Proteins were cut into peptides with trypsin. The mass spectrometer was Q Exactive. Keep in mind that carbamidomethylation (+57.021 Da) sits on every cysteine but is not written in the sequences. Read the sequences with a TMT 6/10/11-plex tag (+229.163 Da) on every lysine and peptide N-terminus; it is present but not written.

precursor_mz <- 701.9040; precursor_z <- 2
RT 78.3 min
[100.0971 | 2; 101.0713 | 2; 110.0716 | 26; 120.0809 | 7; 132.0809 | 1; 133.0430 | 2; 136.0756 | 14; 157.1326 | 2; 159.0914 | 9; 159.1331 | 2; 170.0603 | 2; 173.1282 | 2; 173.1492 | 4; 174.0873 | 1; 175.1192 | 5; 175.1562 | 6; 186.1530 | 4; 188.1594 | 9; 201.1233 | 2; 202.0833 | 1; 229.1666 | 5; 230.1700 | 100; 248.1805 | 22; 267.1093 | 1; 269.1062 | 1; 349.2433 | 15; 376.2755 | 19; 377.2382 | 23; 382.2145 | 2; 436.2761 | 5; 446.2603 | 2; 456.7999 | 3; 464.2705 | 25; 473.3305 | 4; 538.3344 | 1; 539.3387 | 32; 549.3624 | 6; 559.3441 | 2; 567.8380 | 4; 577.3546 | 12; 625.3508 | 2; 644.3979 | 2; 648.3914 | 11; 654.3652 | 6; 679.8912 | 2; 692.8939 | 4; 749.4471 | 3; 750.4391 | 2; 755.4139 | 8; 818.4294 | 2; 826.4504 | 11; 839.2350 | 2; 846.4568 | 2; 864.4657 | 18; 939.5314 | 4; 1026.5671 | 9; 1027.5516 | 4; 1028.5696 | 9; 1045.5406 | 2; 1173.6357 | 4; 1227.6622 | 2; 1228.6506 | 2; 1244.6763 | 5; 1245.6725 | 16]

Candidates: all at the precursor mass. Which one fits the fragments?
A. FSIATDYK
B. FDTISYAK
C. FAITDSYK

A, that is, FSIATDYK. Count the b and y ions that match: 12 for A, 3 for B and 5 for C.

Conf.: almost certain, 99%
Explained peaks:
immonium F	120.0809
immonium Y	136.0756
int(SI-CO)	173.1282
int(SI)	201.1233
intact tag	230.1700
a1+	349.2433
y1+	376.2755
b1+	377.2382
a2+	436.2761
b2-H2O+	446.2603
b2+	464.2705
y2+	539.3387
a3+	549.3624
b3-H2O+	559.3441
b3+	577.3546
b4+	648.3914
y3+	654.3652
p-H2O++	692.8939
y4+	755.4139
y5+	826.4504
b6-H2O+	846.4568
b6+	864.4657
y6+	939.5314
y7+	1026.5671